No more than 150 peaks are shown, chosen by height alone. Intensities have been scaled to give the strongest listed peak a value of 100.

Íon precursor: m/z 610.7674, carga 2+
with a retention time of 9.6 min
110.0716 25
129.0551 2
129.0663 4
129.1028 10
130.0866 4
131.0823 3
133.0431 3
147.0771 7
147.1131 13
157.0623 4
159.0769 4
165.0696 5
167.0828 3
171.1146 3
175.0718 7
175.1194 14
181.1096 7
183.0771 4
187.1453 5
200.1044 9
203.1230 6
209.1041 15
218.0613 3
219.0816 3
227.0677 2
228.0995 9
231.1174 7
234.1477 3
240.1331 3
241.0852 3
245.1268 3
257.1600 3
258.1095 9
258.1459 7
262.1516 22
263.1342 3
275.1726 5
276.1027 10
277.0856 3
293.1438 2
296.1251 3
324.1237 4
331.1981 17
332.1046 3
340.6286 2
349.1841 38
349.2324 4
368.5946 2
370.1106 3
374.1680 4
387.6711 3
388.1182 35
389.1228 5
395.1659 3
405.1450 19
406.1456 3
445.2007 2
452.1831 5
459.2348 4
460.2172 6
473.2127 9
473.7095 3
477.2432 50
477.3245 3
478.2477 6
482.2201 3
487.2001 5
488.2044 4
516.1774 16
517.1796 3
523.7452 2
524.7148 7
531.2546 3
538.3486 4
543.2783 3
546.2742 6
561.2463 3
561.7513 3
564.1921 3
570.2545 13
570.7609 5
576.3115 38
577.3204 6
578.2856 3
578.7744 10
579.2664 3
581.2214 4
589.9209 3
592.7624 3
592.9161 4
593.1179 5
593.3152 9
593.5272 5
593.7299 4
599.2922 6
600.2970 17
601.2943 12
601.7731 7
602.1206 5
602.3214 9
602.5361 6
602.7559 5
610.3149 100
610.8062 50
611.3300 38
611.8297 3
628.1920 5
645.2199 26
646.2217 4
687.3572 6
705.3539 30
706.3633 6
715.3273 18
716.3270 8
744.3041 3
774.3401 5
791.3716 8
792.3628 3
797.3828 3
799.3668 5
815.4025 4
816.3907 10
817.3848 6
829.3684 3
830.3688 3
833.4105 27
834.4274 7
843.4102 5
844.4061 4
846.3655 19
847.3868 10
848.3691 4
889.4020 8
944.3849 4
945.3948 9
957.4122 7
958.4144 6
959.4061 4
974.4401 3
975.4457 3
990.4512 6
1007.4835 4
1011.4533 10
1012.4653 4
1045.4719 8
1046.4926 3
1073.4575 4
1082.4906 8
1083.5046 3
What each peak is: y1 175.1194 | y2 262.1516 | y3 349.1841 | y4 477.2432 | y5 576.3115 | y6 705.3539 | y7 833.4105 | b2 241.0852 | b3 388.1182 | b4 516.1774 | b5 645.2199 | y2-NH3 245.1268 | y4-H2O 459.2348 | y4-NH3 460.2172 | y7-H2O 815.4025 | y7-NH3 816.3907 | y8-NH3²⁺ 482.2201 | b3-H2O 370.1106 | b5-CH4SO 581.2214 | b5-NH3 628.1920 | internal-EM(ox)Q 405.1450 | b3 iso1 389.1228 | internal-EM(ox)Q iso1 406.1456 | y4 iso1 478.2477 | b4 iso1 517.1796 | y5 iso1 577.3204 | b5 iso1 646.2217 | y6 iso1 706.3633
Assignment: (pyro)-QEM(ox)QEVQSSR
Confidence: firm, 99%
Could also be: none in contention
Modified residues: cyclisation to pyroglutamate on the N-terminus and oxidation on M3
Formula: C47H77N15O21S
Calculated mass: 1219.5139 Da
Error: +5.2 ppm
Matched intensity: 31%
Cleavages seen: 8 of 9
Precursor neutral mass: 1219.520 Da

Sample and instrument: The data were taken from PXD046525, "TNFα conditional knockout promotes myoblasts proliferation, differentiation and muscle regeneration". The biological material was derived from Mus musculus. Recorded for this sample: material: primary myoblasts; genotype: floxed control (Tnf flox); time: 2 days differentiation; extract: nuclear protein fraction. For digestion, trypsin was used. Spectra were acquired by HCD fragmentation; the instrument was Orbitrap Exploris 480.